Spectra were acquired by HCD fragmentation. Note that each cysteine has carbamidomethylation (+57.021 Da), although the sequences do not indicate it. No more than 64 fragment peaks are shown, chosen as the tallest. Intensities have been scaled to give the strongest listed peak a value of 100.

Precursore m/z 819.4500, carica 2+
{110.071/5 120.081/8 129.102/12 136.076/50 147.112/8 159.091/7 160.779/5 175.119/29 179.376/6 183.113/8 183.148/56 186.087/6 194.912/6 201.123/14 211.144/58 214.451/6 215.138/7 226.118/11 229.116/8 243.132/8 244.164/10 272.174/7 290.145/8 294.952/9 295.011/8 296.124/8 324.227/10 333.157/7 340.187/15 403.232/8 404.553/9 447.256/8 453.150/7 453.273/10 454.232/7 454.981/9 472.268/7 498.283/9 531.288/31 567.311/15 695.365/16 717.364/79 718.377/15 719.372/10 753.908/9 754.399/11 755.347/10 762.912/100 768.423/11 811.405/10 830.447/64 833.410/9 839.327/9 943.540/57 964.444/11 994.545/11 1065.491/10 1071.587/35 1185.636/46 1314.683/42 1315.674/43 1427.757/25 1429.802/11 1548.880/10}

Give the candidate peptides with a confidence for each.
#1 LPIENQLLWQIDR (0.99)

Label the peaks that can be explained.
159.091 (imm(W)), 175.119 (y1), 183.148 (a2), 201.123 (ID-CO internal), 211.144 (b2), 215.138 (IE-CO internal), 229.116 (ID internal), 243.132 (IE internal), 290.145 (y2), 324.227 (b3), 340.187 (PIE internal), 403.232 (y3), 453.273 (b4), 454.232 (PIEN internal), 472.268 (y7 2+), 531.288 (y4), 567.311 (b5), 695.365 (b6), 717.364 (y5), 753.908 (y12-H2O 2+), 754.399 (y12-NH3 2+), 762.912 (y12 2+), 830.447 (y6), 943.540 (y7), 1071.587 (y8), 1185.636 (y9), 1314.683 (y10), 1427.757 (y11)

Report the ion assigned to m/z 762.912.
m/z 762.912 is assigned as y12 2+, that is, the last 12 residues (PIENQLLWQIDR), charge 2+.